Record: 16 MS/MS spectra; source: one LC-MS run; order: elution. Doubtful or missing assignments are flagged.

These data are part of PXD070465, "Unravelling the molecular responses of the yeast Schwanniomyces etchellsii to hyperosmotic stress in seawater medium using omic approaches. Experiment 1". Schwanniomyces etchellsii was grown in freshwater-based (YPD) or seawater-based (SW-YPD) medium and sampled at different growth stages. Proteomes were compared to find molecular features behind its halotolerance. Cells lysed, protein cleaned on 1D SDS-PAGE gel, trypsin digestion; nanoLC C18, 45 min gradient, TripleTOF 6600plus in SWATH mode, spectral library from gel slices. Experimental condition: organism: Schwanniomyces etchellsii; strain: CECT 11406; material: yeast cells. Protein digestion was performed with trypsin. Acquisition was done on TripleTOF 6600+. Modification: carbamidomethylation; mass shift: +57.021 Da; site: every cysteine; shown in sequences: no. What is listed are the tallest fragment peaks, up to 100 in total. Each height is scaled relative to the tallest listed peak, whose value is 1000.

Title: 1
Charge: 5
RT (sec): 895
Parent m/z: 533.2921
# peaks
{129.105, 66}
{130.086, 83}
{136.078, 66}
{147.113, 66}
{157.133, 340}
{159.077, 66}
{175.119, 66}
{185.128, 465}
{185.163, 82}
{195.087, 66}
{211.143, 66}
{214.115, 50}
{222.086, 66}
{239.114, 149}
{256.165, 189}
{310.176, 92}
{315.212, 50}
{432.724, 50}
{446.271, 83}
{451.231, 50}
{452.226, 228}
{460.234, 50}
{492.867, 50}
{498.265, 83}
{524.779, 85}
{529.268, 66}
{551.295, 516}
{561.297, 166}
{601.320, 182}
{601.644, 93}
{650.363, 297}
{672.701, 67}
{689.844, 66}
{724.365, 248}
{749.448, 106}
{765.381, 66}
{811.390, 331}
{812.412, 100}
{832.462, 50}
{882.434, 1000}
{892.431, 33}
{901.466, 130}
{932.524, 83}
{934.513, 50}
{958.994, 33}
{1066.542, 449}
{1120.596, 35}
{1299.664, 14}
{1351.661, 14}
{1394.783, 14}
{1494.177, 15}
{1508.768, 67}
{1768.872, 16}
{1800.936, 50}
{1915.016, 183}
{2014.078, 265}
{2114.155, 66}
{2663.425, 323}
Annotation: {"y1-NH3": 130.086, "imm(Y)": 136.078, "y1": 147.113, "b2": 239.114, "y2": 310.176, "b4": 452.226, "b5": 551.295, "b6": 650.363, "y8": 932.524, "y10": 1120.596, "y17": 1800.936, "b19-H2O": 1915.016}
Peptide candidates:
1. THVNVVVIGHVDSGKSTTTGHLIYK	very likely
PTMs: none | Mass error: +0.1 ppm | Explained intensity: 23%
Looks chimeric with: ALASYDSALR, charge 2, m/z 533.78; its peaks: y1 175.119, b2 185.128, b3 256.165, y4 446.271, y5 561.297, y6 724.365, y7 811.390, y8 882.434

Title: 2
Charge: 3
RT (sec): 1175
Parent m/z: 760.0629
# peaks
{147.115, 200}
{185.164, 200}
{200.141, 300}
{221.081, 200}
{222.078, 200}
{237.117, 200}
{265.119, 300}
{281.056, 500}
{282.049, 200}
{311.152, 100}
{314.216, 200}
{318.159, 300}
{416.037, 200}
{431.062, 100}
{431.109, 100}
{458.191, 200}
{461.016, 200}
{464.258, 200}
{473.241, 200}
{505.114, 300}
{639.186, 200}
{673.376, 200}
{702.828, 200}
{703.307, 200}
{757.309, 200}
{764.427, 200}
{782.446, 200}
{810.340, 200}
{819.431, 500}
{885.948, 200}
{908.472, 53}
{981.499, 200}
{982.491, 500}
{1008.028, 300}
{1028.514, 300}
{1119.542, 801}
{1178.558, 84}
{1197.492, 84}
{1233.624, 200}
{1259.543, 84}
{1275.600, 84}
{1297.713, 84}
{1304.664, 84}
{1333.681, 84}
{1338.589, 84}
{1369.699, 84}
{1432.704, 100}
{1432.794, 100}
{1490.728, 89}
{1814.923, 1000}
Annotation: {"y1": 147.115, "b2": 265.119, "b4": 464.258, "y14-H2O++": 764.427, "y8": 819.431, "y9": 982.491, "y10": 1119.542, "y12": 1333.681, "y17": 1814.923}
Peptide candidates:
1. TYAKPGDLVTIHYTGTLENGK	very likely
PTMs: none | Mass error: +1.2 ppm | Explained intensity: 34%

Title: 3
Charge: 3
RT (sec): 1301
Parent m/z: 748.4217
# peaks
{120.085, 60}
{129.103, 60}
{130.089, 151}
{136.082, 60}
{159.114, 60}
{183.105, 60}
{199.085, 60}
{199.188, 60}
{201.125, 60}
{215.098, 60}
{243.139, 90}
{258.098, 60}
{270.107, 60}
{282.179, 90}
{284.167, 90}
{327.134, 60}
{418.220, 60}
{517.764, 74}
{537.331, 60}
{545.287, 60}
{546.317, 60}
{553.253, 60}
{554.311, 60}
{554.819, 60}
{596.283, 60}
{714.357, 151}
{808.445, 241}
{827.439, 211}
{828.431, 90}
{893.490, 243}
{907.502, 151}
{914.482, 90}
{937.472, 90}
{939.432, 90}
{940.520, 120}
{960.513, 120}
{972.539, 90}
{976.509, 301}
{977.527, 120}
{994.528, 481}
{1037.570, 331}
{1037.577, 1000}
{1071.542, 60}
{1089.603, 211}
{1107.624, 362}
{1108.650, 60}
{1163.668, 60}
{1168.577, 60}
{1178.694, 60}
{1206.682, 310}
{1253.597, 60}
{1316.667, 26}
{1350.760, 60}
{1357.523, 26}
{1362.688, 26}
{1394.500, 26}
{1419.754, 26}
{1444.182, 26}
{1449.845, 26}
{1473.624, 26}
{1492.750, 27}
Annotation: {"y1-H2O": 129.103, "b2": 201.125, "b3-H2O": 282.179, "y2": 284.167, "b12++": 554.311, "y6": 714.357, "y7": 827.439, "b10": 893.490, "y18-NH3++": 914.482, "y8": 940.520, "y19++": 972.539, "b11-H2O": 976.509, "b11": 994.528, "y9": 1037.577, "b12-H2O": 1089.603, "b12": 1107.624, "a13": 1178.694, "b13": 1206.682, "y12": 1350.760, "y13": 1449.845}
Peptide candidates:
1. VTVVGGHSGVTIVPLLSQTNHK	near certain
PTMs: none | Mass error: -0.0 ppm | Explained intensity: 57%

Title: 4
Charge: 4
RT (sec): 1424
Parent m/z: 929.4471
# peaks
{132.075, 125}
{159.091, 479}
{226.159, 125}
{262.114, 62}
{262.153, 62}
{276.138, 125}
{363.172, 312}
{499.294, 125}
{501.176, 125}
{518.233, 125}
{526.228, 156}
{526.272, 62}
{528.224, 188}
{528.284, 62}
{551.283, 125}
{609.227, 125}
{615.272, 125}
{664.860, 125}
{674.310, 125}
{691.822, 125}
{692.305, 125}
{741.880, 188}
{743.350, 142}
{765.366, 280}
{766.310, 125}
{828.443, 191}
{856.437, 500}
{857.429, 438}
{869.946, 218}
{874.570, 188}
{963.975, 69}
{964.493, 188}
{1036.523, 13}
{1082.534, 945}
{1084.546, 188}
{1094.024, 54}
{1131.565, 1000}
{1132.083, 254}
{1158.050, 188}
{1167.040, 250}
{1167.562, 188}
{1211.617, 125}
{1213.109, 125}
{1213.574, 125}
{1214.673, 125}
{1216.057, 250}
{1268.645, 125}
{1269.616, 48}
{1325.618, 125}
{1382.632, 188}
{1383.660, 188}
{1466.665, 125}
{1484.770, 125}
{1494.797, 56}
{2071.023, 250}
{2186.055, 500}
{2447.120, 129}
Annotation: {"imm(W)": 159.091, "b2": 226.159, "b7-H2O++": 363.172, "b5": 499.294, "int PGHDSD": 609.227, "y11++": 664.860, "b12++": 691.822, "y13++": 741.880, "b7": 743.350, "b13++": 765.366, "a8": 828.443, "b8": 856.437, "y16++": 869.946, "y18++": 963.975, "b10": 1082.534, "y22-H2O++": 1158.050, "y22++": 1167.040, "b12": 1382.632, "y20": 2071.023, "y21": 2186.055, "y23": 2447.120}
Peptide candidates:
1. KPSSVEDLPEWNFDGSSTGQAPGHDSDVYLRPVK	very likely
PTMs: none | Mass error: -0.1 ppm | Explained intensity: 49%

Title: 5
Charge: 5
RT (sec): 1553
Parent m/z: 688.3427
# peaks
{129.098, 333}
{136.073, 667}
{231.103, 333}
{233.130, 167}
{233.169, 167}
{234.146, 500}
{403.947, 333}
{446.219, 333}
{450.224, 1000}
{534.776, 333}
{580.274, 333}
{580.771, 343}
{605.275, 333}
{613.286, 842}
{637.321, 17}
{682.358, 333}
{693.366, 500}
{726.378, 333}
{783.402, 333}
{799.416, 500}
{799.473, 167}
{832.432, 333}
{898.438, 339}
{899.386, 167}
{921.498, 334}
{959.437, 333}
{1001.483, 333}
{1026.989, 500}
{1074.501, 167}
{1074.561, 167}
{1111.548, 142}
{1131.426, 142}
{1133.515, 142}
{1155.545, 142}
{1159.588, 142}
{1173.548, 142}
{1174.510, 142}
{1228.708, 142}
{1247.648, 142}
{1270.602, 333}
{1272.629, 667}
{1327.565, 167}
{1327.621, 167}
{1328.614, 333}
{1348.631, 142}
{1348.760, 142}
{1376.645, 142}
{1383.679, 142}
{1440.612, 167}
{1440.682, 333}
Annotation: {"imm(Y)": 136.073, "y2": 234.146, "b4": 446.219, "y4": 450.224, "b10++": 580.274, "b10++ 13C": 580.771, "y5": 613.286, "b12++": 693.366, "y6": 726.378, "y7": 783.402, "y19++": 1026.989, "b21-H2O++": 1159.588, "b11": 1272.629}
Peptide candidates:
1. KTTDTRPAQCILPLSPNHGTFGFDGLYSESK	very likely
PTMs: only the fixed ones | Mass error: +1.4 ppm | Explained intensity: 44%

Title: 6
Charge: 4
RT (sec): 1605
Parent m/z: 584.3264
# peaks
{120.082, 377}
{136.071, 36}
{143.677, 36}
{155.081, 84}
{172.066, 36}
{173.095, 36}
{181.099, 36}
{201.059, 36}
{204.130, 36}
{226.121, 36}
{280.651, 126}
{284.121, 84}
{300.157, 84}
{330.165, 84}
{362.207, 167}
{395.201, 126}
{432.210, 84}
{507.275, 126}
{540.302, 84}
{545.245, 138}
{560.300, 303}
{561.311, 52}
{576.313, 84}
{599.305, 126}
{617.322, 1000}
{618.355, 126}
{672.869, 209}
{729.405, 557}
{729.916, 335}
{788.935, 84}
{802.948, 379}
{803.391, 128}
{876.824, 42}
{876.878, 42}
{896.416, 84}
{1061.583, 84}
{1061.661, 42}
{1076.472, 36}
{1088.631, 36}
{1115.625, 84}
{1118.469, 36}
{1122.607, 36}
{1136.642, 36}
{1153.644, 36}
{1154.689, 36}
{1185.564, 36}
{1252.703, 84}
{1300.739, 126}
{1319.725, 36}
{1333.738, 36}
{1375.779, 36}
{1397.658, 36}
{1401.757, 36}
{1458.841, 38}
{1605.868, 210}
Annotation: {"imm(F)": 120.082, "int GP": 155.081, "y4-NH3++": 173.095, "y2": 204.130, "y6++": 280.651, "y7-H2O++": 300.157, "y4": 362.207, "b6": 545.245, "y6": 560.300, "y7-H2O": 599.305, "y7": 617.322, "b13++": 672.869, "b14++": 729.405, "b15++": 802.948}
Peptide candidates:
1. AGLTSDKRPIASFIFLGPTGTGK	very likely
PTMs: none | Mass error: +0.9 ppm | Explained intensity: 55%

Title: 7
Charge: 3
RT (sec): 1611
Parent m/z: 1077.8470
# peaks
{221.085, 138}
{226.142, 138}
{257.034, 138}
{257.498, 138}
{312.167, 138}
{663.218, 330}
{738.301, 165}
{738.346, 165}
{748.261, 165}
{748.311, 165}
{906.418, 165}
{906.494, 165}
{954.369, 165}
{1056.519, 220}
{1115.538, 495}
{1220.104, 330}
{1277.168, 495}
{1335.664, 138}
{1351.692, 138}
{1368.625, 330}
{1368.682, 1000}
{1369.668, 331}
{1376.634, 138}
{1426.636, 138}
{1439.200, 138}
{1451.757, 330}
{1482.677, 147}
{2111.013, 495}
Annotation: {"b6-NH3": 663.218, "b8": 906.418, "y10": 1115.538, "y24++": 1220.104, "y13": 1368.682, "b13": 1376.634, "y21": 2111.013}
Peptide candidates:
1. TDENGYILTNPGTAETSVPGVFAAGDVQDHR	toss-up

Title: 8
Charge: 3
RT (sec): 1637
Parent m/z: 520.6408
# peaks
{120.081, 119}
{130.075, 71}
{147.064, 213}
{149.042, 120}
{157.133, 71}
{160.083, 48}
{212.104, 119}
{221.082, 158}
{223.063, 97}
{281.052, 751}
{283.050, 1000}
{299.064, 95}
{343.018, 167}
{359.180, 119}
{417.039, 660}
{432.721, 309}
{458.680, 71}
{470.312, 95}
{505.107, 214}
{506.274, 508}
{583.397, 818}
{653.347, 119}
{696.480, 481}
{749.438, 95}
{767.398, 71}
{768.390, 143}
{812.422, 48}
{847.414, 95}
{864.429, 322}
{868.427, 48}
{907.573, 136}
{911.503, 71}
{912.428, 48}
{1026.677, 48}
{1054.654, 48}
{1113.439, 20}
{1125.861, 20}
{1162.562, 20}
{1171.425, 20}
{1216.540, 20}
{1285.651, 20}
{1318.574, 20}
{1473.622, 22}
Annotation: {"imm(F)": 120.081, "int PN": 212.104, "y7++": 432.721, "b4": 470.312, "y4": 506.274, "b5": 583.397, "y5": 653.347, "b6": 696.480, "y6": 767.398, "y7-NH3": 847.414, "y7": 864.429, "b8": 907.573, "b9": 1054.654}
Peptide candidates:
1. RITVILPNFPYAR	near certain
PTMs: none | Mass error: +1.4 ppm | Explained intensity: 42%

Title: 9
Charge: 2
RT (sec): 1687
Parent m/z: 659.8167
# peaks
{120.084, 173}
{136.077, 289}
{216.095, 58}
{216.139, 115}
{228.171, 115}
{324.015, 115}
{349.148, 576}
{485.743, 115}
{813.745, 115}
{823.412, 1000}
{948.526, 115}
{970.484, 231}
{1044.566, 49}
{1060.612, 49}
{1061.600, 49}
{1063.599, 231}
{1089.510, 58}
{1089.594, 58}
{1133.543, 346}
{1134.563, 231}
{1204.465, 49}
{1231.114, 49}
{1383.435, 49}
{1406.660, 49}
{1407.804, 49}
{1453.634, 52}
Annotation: {"imm(Y)": 136.077, "b3": 349.148, "y8++": 485.743, "y7": 823.412, "y8": 970.484, "y9": 1133.543}
Peptide candidates:
1. NAYFPMFVSSR	very likely
PTMs: none | Mass error: +1.0 ppm | Explained intensity: 58%

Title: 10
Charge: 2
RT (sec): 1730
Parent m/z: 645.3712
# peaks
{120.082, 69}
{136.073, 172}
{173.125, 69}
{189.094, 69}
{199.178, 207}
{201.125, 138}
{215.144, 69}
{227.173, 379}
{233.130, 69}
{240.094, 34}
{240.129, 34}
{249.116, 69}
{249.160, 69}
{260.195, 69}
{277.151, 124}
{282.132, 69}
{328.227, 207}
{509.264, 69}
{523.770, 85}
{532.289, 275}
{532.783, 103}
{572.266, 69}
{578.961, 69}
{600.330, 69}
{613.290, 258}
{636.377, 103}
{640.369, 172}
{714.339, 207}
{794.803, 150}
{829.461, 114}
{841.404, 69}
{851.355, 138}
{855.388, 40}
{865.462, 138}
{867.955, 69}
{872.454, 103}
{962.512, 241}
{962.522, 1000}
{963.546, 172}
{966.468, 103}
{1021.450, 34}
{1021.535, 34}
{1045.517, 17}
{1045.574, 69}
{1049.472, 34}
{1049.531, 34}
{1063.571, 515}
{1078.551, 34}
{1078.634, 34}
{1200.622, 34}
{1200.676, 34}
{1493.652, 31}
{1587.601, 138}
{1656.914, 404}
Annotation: {"a2": 199.178, "b2": 227.173, "y2": 260.195, "b3": 328.227, "y9-NH3++": 523.770, "y9++": 532.289, "prec-H2O++": 636.377, "y7": 865.462, "y8": 962.522, "y9-H2O": 1045.574, "y9": 1063.571}
Peptide candidates:
1. LITPYLDVDLK	very likely
PTMs: none | Mass error: -0.0 ppm | Explained intensity: 42%

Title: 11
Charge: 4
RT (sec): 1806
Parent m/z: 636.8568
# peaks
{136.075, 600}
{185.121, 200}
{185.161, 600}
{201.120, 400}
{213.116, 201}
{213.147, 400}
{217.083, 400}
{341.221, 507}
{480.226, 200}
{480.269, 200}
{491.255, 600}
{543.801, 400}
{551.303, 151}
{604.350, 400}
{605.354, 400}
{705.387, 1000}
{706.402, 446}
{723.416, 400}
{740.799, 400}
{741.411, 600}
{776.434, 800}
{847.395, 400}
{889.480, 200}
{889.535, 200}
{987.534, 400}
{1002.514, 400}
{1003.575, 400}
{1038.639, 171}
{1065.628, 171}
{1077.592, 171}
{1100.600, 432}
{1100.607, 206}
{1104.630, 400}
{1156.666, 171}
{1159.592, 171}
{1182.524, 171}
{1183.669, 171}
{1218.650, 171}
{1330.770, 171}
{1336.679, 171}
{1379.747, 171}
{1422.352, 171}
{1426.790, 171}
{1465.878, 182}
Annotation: {"imm(Y)": 136.075, "int LIN": 341.221, "y4": 491.255, "b10-H2O++": 543.801, "y5": 604.350, "y6": 705.387, "b7-H2O": 723.416, "b7": 741.411, "y7": 776.434, "b9-H2O": 987.534, "y10": 1100.607, "b12": 1330.770, "b13-H2O": 1426.790}
Peptide candidates:
1. ALKEEGIYTVLINPNIATIQTSR	very likely
PTMs: none | Mass error: +0.9 ppm | Explained intensity: 42%

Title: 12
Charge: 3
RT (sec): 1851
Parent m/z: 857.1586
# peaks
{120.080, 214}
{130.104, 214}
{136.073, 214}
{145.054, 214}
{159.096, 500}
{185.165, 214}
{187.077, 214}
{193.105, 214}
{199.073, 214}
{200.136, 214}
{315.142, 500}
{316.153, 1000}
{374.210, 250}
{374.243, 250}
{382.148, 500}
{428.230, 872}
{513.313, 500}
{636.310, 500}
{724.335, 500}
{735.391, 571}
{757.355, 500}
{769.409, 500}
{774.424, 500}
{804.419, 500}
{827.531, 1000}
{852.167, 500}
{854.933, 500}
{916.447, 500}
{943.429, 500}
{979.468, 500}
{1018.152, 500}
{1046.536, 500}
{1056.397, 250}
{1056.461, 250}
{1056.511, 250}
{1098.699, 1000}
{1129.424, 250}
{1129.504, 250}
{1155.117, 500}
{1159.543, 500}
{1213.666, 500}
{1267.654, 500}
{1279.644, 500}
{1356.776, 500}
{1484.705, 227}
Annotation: {"imm(Y)": 136.073, "y4": 374.243, "y9": 827.531, "y12": 1098.699, "b11": 1213.666, "y15": 1356.776}
Peptide candidates:
1. IKPGYTLIEPTSGNTGIGLALVGAVK	toss-up

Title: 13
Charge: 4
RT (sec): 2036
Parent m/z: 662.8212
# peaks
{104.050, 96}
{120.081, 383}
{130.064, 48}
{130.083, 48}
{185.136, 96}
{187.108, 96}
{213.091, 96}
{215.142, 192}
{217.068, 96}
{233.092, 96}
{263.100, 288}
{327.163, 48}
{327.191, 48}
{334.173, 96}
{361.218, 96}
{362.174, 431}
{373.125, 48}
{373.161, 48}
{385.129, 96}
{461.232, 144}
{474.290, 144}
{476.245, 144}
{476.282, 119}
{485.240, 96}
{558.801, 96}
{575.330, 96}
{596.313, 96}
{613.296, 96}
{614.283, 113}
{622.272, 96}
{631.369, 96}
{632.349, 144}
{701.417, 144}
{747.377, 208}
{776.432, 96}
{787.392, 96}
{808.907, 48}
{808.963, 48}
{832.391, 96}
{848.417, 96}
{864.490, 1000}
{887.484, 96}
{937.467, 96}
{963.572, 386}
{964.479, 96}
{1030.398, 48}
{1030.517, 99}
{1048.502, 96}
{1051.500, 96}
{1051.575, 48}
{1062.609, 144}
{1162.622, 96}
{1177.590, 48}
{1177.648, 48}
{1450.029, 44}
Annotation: {"imm(M)": 104.050, "imm(F)": 120.081, "a2": 215.142, "b4": 485.240, "y5": 575.330, "b5": 613.296, "y6": 632.349, "y7": 747.377, "y8": 848.417, "y10": 1048.502}
Peptide candidates:
1. IENQQGVNNFDDILAETDGVMVAR	very likely
PTMs: none | Mass error: +0.3 ppm | Explained intensity: 21%

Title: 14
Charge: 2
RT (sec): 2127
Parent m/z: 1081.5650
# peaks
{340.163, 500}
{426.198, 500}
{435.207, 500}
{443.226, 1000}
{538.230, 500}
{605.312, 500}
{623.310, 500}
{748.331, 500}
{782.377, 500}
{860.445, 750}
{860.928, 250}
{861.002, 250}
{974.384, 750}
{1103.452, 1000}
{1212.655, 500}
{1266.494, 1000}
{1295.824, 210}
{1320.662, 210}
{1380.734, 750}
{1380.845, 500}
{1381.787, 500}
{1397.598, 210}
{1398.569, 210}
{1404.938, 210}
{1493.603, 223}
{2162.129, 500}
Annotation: {"b5-NH3": 426.198, "b5": 443.226, "y7": 605.312, "b8": 782.377, "y17++": 860.445, "y12": 1212.655, "y14": 1380.734}
Peptide candidates:
1. SGLANPNQPASFLFLGLSGSGK	toss-up

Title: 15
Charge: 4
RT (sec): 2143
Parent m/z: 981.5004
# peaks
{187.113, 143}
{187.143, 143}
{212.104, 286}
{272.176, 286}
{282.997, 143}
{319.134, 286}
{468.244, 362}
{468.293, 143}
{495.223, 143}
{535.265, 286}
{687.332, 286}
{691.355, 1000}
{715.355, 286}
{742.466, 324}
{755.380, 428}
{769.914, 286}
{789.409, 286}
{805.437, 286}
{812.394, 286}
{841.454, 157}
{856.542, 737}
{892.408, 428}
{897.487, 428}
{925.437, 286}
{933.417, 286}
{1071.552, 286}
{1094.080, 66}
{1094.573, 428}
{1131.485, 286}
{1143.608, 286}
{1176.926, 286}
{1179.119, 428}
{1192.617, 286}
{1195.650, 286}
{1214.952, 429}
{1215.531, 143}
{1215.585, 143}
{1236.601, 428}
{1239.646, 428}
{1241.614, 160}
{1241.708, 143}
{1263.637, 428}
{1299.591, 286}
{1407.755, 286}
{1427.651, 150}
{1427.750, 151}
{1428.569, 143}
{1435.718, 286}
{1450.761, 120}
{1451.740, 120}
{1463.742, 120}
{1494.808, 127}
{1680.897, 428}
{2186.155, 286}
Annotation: {"b14++": 755.380, "y14++": 769.914, "y15++": 805.437, "y8": 856.542, "y17++": 897.487, "y11": 1195.650, "y13-H2O": 1407.755, "y16": 1680.897, "y21": 2186.155}
Peptide candidates:
1. ALPNMSVWRPADGNEVSAAYIAALETDSHPSIIALSR	toss-up

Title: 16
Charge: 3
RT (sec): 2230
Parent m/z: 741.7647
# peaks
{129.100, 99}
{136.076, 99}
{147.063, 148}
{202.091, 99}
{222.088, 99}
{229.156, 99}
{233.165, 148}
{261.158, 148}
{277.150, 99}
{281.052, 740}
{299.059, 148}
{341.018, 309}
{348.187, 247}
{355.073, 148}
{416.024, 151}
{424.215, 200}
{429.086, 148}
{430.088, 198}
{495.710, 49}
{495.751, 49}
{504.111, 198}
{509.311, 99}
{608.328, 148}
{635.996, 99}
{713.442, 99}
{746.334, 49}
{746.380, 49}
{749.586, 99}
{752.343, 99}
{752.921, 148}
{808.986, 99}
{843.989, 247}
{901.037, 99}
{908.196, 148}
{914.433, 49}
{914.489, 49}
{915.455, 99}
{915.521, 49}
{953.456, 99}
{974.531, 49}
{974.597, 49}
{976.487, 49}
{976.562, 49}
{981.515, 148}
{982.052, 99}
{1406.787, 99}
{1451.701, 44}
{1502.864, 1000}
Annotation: {"y1-H2O": 129.100, "imm(Y)": 136.076, "a2": 233.165, "b2": 261.158, "int YLA": 348.187, "b3": 424.215, "b5": 608.328, "y16++": 843.989, "b8": 915.521, "y18++": 982.052, "y14": 1502.864}
Peptide candidates:
1. LFYLALPPSTFTVVASQLKK	very likely
PTMs: none | Mass error: +0.4 ppm | Explained intensity: 35%